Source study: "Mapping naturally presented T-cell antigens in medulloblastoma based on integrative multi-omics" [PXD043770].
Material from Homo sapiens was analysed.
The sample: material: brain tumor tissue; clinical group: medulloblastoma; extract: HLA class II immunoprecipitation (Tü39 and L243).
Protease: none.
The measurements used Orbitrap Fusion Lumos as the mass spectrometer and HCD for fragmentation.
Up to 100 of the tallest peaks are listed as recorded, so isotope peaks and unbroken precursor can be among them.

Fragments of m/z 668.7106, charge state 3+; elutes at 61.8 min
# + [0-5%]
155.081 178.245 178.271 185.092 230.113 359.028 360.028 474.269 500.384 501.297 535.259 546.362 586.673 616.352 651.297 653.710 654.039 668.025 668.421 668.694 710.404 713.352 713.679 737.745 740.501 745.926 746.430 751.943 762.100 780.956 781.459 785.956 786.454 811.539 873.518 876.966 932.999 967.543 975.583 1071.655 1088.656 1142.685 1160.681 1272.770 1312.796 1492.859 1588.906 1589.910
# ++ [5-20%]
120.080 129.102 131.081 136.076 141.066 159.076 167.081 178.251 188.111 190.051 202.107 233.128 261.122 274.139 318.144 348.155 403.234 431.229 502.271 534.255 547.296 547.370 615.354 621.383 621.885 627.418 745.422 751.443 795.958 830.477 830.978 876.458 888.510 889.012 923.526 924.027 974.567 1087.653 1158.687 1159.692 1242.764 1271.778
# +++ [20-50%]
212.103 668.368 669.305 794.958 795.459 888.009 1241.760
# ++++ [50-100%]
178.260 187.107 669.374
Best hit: ASAPGYLAITKKVAVPYSPA - confident
PTMs: none | Formula: C94H150N22O26 | Calculated mass: 2003.1092 Da | Precursor error: +0.4 ppm | Bond coverage: 5 of 19 | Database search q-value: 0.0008 | Protein: Carboxypeptidase E (CPE, P16870) | Residues: 423-442 | Species: Homo sapiens | Order taken from the database: A1-S2, P4-V15, P16-Y17, P19-A20
Peak assignments: y2 187.11, b3-18 212.10, y17(2+) 888.01, y3 274.14, y17(2+)+i 888.51, y5 534.26, PYS internal 348.16, PGY internal 318.14, b2 159.08, b2-18 141.07, y16-18(2+) 830.48, PGYL internal 431.23, immonium Y 136.08, a2 131.08, y17(2+)+2i 889.01, y2+i 188.11, PGYLAI internal 615.35, y16-18(2+)+i 830.98, y18(2+) 923.53, y18(2+)+i 924.03, b3 230.11, y5+i 535.26, PGYLAI internal+i 616.35